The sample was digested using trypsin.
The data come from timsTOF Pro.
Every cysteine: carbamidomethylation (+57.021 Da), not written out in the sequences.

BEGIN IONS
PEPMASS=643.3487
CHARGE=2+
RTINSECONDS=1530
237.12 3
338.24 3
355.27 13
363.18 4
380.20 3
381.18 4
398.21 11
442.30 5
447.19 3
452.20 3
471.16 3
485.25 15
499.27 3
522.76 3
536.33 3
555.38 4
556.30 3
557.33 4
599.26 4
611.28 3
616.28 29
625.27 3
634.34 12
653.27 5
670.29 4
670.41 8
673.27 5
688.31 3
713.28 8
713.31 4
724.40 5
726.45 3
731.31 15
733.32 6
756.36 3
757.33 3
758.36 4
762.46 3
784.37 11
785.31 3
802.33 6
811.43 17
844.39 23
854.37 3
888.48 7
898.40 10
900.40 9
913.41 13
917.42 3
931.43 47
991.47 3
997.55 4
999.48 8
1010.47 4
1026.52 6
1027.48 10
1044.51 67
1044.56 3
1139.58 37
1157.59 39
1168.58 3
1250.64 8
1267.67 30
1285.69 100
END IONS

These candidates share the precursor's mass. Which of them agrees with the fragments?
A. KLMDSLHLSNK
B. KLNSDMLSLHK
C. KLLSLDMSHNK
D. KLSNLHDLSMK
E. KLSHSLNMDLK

Candidate C, KLLSLDMSHNK.

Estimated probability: 0.99
Interpreted peaks: 398.21: y3, 485.25: y4, 616.28: y5, 731.31: y6, 844.39: y7, 931.43: y8, 1044.51: y9, 522.76: y9^2, 1157.59: y10, 355.27: b3, 442.30: b4, 555.38: b5, 670.41: b6, 888.48: b8, 1139.58: b10, 380.20: y3-H2O, 381.18: y3-NH3, 599.26: y5-NH3, 713.31: y6-H2O, 913.41: y8-H2O, 1027.48: y9-NH3, 338.24: b3-NH3, 634.34: p-H2O^2, 1285.69: p, 447.19: SLDM internal, 471.16: DMSH internal